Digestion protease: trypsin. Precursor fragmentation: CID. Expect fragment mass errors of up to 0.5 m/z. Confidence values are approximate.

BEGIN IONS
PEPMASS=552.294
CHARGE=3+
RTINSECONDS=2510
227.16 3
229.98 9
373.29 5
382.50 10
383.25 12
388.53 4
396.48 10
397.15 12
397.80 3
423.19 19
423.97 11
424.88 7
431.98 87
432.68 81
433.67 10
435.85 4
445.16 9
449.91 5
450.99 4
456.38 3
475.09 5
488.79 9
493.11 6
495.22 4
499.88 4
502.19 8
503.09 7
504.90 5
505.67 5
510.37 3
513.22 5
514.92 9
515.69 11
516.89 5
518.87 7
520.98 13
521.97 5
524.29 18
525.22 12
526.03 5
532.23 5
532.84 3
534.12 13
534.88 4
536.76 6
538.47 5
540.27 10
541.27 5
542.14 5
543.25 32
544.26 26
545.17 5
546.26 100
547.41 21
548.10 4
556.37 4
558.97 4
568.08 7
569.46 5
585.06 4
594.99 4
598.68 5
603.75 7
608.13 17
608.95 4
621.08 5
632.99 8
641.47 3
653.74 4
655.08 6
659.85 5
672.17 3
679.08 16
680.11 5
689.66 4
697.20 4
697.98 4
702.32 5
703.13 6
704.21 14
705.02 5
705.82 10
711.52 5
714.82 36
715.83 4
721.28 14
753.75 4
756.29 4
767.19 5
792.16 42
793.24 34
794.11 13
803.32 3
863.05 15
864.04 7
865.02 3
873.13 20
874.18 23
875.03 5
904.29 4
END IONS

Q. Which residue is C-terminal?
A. Lysine [K].

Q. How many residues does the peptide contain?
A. It has 16 residues.

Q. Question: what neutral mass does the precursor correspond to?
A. Using (m/z − 1.00728) × 3, the mass is 1653.860 Da.

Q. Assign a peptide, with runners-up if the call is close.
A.
* LLDSHLLPSASASESK (prob. 99%)

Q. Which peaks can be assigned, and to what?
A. 396.48 [b7 2+], 431.98 [y9 2+], 445.16 [b8 2+], 449.91 [y4], 488.79 [y10 2+ or b9 2+], 520.98 [y5], 521.97 [y5 isotope], 524.29 [b10 2+], 546.26 [p-H2O 3+], 608.13 [y6], 608.95 [y6 isotope], 679.08 [y7 or b6], 714.82 [y14 2+], 792.16 [b7], 863.05 [y9], 864.04 [y9 isotope]

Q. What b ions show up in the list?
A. b7, b8 and b10.